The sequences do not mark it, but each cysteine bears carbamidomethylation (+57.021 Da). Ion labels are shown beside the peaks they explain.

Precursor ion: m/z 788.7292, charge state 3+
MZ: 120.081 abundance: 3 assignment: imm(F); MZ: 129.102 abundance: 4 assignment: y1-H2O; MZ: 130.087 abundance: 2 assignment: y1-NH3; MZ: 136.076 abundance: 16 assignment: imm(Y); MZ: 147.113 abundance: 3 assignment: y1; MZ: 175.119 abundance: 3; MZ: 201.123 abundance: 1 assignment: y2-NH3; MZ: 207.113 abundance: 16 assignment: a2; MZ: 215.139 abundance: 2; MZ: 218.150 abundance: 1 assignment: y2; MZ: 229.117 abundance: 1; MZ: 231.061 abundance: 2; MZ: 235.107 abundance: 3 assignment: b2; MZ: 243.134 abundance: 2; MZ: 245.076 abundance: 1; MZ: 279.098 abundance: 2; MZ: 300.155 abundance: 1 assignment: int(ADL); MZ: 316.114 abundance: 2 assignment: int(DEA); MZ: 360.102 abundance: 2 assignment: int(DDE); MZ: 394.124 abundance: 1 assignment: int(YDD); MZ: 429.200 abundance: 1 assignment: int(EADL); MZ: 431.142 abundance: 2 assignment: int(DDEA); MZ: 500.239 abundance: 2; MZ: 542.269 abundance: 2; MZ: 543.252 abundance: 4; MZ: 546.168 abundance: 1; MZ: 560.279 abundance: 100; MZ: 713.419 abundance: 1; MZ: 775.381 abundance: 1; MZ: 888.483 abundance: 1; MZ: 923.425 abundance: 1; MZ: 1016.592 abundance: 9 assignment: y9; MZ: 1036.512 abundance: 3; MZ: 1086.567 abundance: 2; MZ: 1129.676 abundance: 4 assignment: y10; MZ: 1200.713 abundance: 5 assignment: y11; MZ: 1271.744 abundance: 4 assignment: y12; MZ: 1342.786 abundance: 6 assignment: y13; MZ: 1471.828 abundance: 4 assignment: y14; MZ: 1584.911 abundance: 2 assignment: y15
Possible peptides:
#1 AYDDEADLEAAALGFERPVLAK (high, 90%)
Mods: none | Theoretical neutral mass: 2363.1645 Da | Precursor error: +0.5 ppm | Matched intensity: 41% | Cleavages seen: 10 of 21 | Precursor neutral mass: 2363.166 Da | Order not shown by the fragments: A1-Y2, D3-D7, G14-L20

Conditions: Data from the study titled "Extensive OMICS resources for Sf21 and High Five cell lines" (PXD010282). The study's record names Spodoptera frugiperda and Trichoplusia ni. Sample details: strain: Sf21; material: cells; extract: tryptic peptides, high pH reversed-phase prefractionated; method: MaxQuant Andromeda peak list, HCD FTMS. The digesting enzyme was trypsin. Fragment peaks have been charge-reduced to 1+ wherever their charge could be determined.